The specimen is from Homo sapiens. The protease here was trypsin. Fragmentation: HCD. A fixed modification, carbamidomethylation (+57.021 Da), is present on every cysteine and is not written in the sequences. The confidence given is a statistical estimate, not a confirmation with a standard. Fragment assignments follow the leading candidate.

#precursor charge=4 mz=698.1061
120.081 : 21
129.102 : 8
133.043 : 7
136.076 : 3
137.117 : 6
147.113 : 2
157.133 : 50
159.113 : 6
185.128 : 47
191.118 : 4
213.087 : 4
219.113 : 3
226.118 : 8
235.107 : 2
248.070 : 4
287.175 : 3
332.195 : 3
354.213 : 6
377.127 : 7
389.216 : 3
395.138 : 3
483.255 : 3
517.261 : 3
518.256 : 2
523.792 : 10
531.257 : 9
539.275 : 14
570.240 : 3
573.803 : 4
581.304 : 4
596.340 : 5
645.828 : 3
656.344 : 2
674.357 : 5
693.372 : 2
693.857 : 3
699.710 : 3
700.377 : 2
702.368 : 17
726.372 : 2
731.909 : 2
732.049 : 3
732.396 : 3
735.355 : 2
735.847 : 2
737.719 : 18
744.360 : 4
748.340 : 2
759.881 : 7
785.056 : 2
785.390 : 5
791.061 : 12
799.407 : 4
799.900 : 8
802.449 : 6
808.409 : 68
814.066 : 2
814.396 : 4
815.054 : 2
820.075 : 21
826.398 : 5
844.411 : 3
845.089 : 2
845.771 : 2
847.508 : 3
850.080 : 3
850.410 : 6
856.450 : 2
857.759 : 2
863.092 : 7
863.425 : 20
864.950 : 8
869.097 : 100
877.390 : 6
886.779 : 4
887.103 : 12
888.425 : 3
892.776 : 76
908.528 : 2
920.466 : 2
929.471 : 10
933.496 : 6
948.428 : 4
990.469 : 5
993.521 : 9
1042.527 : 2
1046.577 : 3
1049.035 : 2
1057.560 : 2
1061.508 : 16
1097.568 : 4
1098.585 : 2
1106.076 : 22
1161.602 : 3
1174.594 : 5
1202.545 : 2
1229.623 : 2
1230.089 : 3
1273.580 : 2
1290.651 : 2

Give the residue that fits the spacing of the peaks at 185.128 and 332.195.
The gap amounts to 147.067; the matching residue is phenylalanine (F) at residue mass 147.068.

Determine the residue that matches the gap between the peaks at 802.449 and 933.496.
Here the gap is 131.047, a match for methionine (M) with its residue mass of 131.040.

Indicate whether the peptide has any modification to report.
No.

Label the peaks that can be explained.
869.097 -> y21³⁺, 892.776 -> y22³⁺, 808.409 -> y13²⁺, 157.133 -> a2, 185.128 -> b2, 1106.076 -> y18²⁺, 820.075 -> y20³⁺, 120.081 -> imm(F), 737.719 -> y18³⁺, 702.368 -> y11²⁺, 1061.508 -> b9, 539.275 -> y13³⁺, 791.061 -> y19³⁺, 523.792 -> y8²⁺, 929.471 -> y15²⁺, 993.521 -> y16²⁺, 531.257 -> b9²⁺, 799.900 -> y13-NH3²⁺, 864.950 -> y14²⁺, 226.118 -> internal PQ, 129.102 -> y1-H2O, 759.881 -> y12²⁺, 377.127 -> internal FSC-H2O, 133.043 -> imm(C(cam)), 354.213 -> internal PQK, 933.496 -> y7, 802.449 -> y6, 596.340 -> internal PQKEL, 674.357 -> y5, 1174.594 -> b10, 581.304 -> y9²⁺, 1097.568 -> y18-NH3²⁺, 191.118 -> internal AF-CO, 213.087 -> internal PD, 799.407 -> y13-H2O²⁺, 248.070 -> internal SC, 219.113 -> internal AF, 1046.577 -> y8, 570.240 -> internal PDLED, 1161.602 -> y9, 332.195 -> b3, 483.255 -> internal PQKE, 645.828 -> y10²⁺, 389.216 -> y3, 395.138 -> internal FSC, 1049.035 -> y17-NH3²⁺, 1290.651 -> y10, 920.466 -> y15-H2O²⁺, 235.107 -> internal FS, 147.113 -> y1, 518.256 -> y4, 656.344 -> y5-H2O

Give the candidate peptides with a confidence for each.
IAFSCPQKELPDLEDLMKRENQK
Certainty: secure